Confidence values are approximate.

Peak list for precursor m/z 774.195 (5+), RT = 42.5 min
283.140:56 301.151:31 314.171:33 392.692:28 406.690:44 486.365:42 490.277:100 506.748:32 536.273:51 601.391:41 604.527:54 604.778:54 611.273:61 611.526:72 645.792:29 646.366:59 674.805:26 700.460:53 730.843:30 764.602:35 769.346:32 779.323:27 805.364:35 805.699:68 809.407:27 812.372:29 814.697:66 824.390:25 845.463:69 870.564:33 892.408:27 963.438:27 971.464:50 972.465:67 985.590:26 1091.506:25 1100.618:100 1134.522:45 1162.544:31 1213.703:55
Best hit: GNKDM(ox)IHVTYDGLYDDTHVGGHVLIDDGLVDLLIK (prob. 90%)
Calculated mass: 3865.9197 Da; Bonds covered: 12 of 34; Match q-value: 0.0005; Neutral mass: 3865.939 Da
Peak identities: 283.140 = b3-NH3 | 406.690 = b7(2+) | 486.365 = y4 | 506.748 = b9(2+) | 601.391 = y5 | 645.792 = b11(2+) | 700.460 = y6 | 730.843 = b13(2+) | 812.372 = b7 | 814.697 = b22(3+) | 870.564 = y8 | 985.590 = y9 | 1100.618 = y10 | 1213.703 = y11

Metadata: The proteins were cleaved with trypsin. Fragment spectra were generated by HCD and measured on Q Exactive.